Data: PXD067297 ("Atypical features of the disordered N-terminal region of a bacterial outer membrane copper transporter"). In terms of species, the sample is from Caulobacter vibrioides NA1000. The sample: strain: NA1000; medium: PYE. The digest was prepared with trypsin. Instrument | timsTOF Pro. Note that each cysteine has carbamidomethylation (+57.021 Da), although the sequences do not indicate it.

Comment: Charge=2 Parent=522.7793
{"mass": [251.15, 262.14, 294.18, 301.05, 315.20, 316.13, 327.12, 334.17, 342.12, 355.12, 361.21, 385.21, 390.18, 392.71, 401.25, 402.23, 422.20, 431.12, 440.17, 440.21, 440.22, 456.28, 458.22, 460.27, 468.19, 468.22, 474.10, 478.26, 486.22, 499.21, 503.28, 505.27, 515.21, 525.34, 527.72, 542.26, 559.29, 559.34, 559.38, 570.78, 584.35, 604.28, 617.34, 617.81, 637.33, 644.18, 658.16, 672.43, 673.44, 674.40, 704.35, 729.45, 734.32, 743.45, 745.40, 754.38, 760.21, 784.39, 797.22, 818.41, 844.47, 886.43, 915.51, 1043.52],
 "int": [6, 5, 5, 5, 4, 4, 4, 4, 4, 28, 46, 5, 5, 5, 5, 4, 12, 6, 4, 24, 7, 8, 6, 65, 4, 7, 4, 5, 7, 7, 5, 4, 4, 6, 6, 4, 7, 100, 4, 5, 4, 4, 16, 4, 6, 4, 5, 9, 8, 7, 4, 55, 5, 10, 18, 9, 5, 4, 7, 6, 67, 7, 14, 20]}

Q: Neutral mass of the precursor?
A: A neutral mass of 1043.544 Da follows from (m/z − 1.00728) × 2.

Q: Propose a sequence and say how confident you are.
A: EADGIVVVDK, 0.99

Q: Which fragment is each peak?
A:
- 262.14: y2+
- 355.12: b4-H2O+
- 361.21: y3+
- 385.21: int DGIV
- 458.22: a5+
- 460.27: y4+
- 486.22: b5+
- 559.34: y5+
- 672.43: y6+
- 729.45: y7+
- 844.47: y8+
- 915.51: y9+

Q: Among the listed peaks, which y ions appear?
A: y2, y3, y4, y5, y6, y7, y8 and y9.